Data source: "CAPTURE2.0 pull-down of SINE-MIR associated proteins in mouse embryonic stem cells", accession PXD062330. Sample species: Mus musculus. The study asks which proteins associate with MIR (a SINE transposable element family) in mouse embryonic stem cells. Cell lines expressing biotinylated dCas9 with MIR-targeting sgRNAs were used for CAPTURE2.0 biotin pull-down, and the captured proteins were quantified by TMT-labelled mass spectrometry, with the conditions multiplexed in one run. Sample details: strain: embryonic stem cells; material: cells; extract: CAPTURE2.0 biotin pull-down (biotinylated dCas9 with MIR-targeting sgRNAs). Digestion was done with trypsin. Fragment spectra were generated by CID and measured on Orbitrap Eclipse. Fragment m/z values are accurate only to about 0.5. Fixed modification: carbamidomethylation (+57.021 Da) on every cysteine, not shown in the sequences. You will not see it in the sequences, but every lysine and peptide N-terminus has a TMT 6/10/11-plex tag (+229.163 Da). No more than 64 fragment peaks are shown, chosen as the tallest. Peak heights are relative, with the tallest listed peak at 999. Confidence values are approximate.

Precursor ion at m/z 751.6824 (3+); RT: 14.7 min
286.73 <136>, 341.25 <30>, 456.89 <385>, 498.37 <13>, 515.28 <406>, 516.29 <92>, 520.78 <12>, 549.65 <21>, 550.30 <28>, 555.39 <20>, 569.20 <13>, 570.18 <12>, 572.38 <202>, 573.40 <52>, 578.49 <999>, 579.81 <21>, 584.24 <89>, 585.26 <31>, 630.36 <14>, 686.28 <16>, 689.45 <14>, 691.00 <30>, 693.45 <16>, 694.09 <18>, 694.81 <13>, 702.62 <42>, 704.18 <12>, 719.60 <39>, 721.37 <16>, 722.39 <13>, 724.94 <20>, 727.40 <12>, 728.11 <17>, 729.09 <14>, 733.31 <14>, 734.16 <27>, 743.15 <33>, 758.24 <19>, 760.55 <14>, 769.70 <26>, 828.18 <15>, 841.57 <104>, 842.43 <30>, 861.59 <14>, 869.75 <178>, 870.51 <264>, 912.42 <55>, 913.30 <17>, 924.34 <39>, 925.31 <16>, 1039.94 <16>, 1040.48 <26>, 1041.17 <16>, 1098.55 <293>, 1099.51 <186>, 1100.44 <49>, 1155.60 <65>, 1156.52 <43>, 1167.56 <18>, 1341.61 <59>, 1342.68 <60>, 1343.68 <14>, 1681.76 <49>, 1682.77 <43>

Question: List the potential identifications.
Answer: {"RADPQDGADPQDGADPQDR": 0.99}

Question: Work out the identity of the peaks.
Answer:
| m/z | ion |
|---|---|
| 286.73 | b3++ |
| 456.89 | b6++ |
| 515.28 | y4 |
| 516.29 | y4 13C |
| 549.65 | y10++ |
| 555.39 | b3-NH3 |
| 572.38 | b3 |
| 573.40 | b3 13C |
| 578.49 | b9++ |
| 630.36 | y5 |
| 691.00 | b11++ |
| 841.57 | y16++ |
| 869.75 | b15++ |
| 912.42 | b6 |
| 913.30 | b6 13C |
| 1098.55 | y10 |
| 1099.51 | y10 13C |
| 1155.60 | b9 |
| 1156.52 | b9 13C |
| 1341.61 | y13 |
| 1342.68 | y13 13C |
| 1681.76 | y16 |
| 1682.77 | y16 13C |

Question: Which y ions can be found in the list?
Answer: y4, y5, y10, y13 and y16.

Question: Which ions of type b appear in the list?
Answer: b3, b6, b9, b11 and b15.